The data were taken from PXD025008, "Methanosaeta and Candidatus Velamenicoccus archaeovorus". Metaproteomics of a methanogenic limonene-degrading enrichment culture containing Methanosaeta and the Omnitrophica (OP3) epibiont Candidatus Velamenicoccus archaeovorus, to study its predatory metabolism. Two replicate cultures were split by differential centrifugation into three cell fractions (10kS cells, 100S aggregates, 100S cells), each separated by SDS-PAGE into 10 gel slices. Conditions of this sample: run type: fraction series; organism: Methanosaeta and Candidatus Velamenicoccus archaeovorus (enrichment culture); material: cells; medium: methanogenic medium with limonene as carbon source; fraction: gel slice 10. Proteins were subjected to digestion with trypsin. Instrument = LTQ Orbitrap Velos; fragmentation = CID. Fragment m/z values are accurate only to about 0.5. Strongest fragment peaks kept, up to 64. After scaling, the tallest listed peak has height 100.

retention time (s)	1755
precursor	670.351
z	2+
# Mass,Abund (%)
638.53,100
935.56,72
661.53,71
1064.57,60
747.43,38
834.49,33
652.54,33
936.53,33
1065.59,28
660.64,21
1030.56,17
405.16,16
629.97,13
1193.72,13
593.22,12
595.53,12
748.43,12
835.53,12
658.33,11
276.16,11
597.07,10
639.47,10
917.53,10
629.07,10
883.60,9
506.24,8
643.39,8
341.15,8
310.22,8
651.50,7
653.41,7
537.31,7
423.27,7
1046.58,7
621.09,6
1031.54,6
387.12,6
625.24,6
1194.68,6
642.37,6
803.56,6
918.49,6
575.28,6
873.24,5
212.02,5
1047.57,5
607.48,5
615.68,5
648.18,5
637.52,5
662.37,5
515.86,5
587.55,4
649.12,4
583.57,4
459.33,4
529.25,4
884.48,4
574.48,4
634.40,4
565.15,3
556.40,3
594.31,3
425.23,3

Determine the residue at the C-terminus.
Lysine (K).

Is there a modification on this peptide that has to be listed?
Yes, record oxidation on M1.

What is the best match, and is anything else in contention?
1) M(ox)KETSPLNLYK (confidence 99%)

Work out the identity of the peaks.
276.16: b2
310.22: y2
387.12: b3-H2O
405.16: b3
423.27: y3
506.24: b4
537.31: y4
575.28: b5-H2O
593.22: b5
594.31: b5 M+1
597.07: y10++
661.53: prec-H2O++
747.43: y6
748.43: y6 M+1
803.56: b7
834.49: y7
835.53: y7 M+1
917.53: b8 or y8-H2O
935.56: y8
936.53: y8 M+1
1030.56: b9
1031.54: b9 M+1
1046.58: y9-H2O
1064.57: y9
1065.59: y9 M+1
1193.72: b10
1194.68: b10 M+1

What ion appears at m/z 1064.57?
mz=1064.57; ion=y9; description=the last 9 residues (ETSPLNLYK), charge 1+

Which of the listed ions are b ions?
b2, b3, b4, b5, b7, b9 and b10.